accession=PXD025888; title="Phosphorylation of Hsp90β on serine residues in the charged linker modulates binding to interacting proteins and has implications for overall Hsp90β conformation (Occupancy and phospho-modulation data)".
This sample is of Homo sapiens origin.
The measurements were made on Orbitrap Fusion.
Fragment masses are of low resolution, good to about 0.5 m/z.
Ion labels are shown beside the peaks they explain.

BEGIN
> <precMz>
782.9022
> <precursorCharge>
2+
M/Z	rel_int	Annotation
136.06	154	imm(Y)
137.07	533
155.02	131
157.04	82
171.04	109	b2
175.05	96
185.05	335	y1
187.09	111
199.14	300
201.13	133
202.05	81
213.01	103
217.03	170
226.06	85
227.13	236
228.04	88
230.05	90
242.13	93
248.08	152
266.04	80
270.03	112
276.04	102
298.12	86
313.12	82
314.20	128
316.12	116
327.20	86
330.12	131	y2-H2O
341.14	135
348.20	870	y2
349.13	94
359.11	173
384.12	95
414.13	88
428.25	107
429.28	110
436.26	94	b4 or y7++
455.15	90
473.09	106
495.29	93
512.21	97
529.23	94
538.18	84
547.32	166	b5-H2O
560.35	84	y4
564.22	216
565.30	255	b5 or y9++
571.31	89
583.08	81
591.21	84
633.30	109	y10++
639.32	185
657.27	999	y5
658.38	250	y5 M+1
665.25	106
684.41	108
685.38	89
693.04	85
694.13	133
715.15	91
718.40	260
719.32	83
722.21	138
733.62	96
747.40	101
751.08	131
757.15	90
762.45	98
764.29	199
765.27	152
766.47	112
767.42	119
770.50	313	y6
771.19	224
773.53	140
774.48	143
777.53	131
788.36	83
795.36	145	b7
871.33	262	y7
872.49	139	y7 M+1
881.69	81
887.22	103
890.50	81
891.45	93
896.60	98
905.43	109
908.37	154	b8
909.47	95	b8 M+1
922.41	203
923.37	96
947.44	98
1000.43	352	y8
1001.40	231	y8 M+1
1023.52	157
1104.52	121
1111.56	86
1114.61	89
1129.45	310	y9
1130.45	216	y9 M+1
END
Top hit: LGEK[+8.0142]EETIPPDYR[+10.0083] [0.99]
Modified residues: a heavy SILAC label on K4 and a heavy SILAC label on R13
Calculated monoisotopic mass: 1563.7900 Da
From protein: Calpastatin (CAST, P20810)
Protein positions: 470-482
Organism: Homo sapiens